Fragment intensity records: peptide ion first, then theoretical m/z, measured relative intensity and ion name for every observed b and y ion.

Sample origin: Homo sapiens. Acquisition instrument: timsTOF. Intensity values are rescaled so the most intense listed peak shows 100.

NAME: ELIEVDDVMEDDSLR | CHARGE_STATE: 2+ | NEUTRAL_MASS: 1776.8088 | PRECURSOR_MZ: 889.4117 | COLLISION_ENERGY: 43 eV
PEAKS
{243.134, 64} = b2
{356.218, 67} = b3
{375.235, 100} = y3
{485.261, 66} = b4
{490.262, 61} = y4
{584.329, 42} = b5
{605.289, 74} = y5
{699.356, 90} = b6
{734.332, 46} = y6
{814.383, 76} = b7
{865.372, 99} = y7
{913.451, 55} = b8
{964.440, 50} = y8
{1079.467, 43} = y9
{1194.494, 53} = y10
{1293.563, 42} = y11
{1422.605, 41} = y12

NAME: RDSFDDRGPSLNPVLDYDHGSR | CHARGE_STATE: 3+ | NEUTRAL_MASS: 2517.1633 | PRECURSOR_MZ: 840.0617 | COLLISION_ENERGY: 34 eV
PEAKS
{456.231, 14} = y4
{621.263, 55} = b5
{734.322, 70} = y6
{736.290, 32} = b6
{949.412, 100} = b8
{1031.977, 67} = b18^2+
{1046.465, 64} = b9
{1124.025, 29} = y20^2+

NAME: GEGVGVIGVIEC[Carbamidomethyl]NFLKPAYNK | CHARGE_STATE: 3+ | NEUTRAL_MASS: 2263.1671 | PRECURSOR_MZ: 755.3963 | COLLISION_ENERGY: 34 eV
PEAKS
{499.251, 35} = b6
{592.309, 40} = y5
{768.425, 25} = b9
{798.416, 9} = y13^2+
{883.469, 37} = y15^2+
{933.003, 100} = y16^2+
{961.514, 37} = y17^2+
{1383.673, 28} = y11

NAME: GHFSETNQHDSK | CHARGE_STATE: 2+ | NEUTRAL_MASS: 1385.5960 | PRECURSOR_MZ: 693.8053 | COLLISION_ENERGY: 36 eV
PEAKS
{342.156, 48} = b3
{486.231, 90} = y4
{558.231, 74} = b5
{614.289, 50} = y5
{659.278, 49} = b6
{728.332, 52} = y6
{901.380, 83} = b8
{958.422, 100} = y8
{1038.439, 26} = b9
{1045.454, 26} = y9
{1192.523, 12} = y10

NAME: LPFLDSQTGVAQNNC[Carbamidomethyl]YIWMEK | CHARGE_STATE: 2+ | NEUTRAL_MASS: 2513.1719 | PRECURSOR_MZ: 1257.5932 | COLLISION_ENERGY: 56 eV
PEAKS
{358.213, 62} = b3
{407.196, 100} = y3
{471.297, 65} = b4
{586.324, 36} = b5
{593.275, 22} = y4
{706.359, 64} = y5
{801.414, 78} = b7
{869.423, 21} = y6
{959.483, 52} = b9
{1058.552, 52} = b10
{1129.589, 41} = b11
{1257.539, 25} = y9
{1257.647, 77} = b12

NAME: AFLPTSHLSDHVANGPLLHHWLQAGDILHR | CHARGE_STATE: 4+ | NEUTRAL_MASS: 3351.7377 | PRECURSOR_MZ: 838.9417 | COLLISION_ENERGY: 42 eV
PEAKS
{312.178, 36} = y2
{332.197, 54} = b3
{425.262, 29} = y3
{455.249, 51} = y8^2+
{477.756, 89} = b9^2+
{511.791, 57} = y9^2+
{535.269, 13} = b10^2+
{538.346, 40} = y4
{603.799, 51} = b11^2+
{604.830, 38} = y10^2+
{653.333, 50} = b12^2+
{653.373, 47} = y5
{673.360, 66} = y11^2+
{688.852, 33} = b13^2+
{710.394, 48} = y6
{741.889, 25} = y12^2+
{781.432, 40} = y7
{879.452, 8} = b17^2+
{903.500, 59} = y15^2+
{909.490, 49} = y8
{932.010, 100} = y16^2+
{954.504, 34} = b9
{1004.524, 20} = b19^2+
{1022.574, 25} = y9
{1142.614, 23} = y20^2+
{1200.128, 12} = y21^2+
{1208.653, 20} = y10
{1222.635, 22} = b22^2+
{1345.712, 6} = y11

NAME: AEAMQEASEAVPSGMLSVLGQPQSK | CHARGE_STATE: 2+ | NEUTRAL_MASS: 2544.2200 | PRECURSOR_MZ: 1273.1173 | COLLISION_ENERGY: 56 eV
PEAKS
{459.256, 63} = y4
{531.223, 57} = b5
{587.315, 38} = y5
{644.336, 49} = y6
{660.266, 29} = b6
{731.303, 73} = b7
{757.420, 58} = y7
{818.335, 100} = b8
{856.489, 54} = y8
{947.378, 92} = b9
{1018.415, 59} = b10
{1056.605, 42} = y10
{1117.483, 34} = b11
{1428.752, 37} = y14

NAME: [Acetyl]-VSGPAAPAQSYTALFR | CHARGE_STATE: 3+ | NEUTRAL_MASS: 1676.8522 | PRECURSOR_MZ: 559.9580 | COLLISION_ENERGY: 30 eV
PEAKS
{506.309, 54} = y4
{525.267, 24} = b6
{577.304, 90} = y10^2+
{622.320, 100} = b7
{648.341, 81} = y12^2+
{696.867, 70} = y13^2+
{908.447, 63} = b10
{1153.600, 55} = y10

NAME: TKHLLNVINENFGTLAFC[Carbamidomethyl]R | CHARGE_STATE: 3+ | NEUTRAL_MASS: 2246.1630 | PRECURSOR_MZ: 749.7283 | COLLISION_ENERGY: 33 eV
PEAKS
{335.150, 55} = y2
{403.748, 100} = b7^2+
{460.290, 56} = b8^2+
{480.293, 34} = b4
{482.218, 45} = y3
{543.263, 40} = y9^2+
{553.255, 76} = y4
{581.833, 49} = b10^2+
{593.377, 18} = b5
{607.785, 60} = y10^2+
{638.854, 63} = b11^2+
{666.339, 51} = y5
{712.388, 42} = b12^2+
{721.348, 25} = y12^2+
{740.899, 52} = b13^2+
{767.387, 22} = y6
{791.423, 63} = b14^2+
{806.488, 7} = b7
{824.408, 39} = y7
{827.904, 19} = y14^2+
{847.965, 47} = b15^2+
{919.572, 46} = b8
{957.018, 58} = b17^2+
{971.477, 32} = y8
{1033.615, 37} = b9
{1037.033, 50} = b18^2+
{1085.520, 31} = y9
{1162.658, 23} = b10
{1276.701, 33} = b11
{1328.605, 6} = y11

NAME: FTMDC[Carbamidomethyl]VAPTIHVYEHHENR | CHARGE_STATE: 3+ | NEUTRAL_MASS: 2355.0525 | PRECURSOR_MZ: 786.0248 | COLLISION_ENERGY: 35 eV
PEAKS
{249.123, 36} = b2
{289.162, 33} = y2
{346.665, 100} = y5^2+
{380.164, 37} = b3
{418.204, 38} = y3
{492.718, 29} = y7^2+
{495.191, 72} = b4
{555.263, 39} = y4
{610.781, 40} = y9^2+
{655.221, 35} = b5
{692.322, 72} = y5
{754.290, 8} = b6
{766.374, 85} = y12^2+
{801.892, 80} = y13^2+
{821.365, 39} = y6
{825.327, 44} = b7
{851.426, 84} = y14^2+
{931.442, 46} = y15^2+
{984.428, 58} = y7
{988.955, 40} = y16^2+
{1054.475, 28} = y17^2+
{1083.497, 35} = y8
{1104.999, 42} = y18^2+
{1220.556, 29} = y9

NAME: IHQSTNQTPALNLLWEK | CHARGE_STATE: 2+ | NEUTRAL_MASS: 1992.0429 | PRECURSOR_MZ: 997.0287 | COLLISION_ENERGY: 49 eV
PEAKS
{379.209, 92} = b3
{462.235, 76} = y3
{575.319, 73} = y4
{910.438, 49} = b8
{986.567, 100} = y8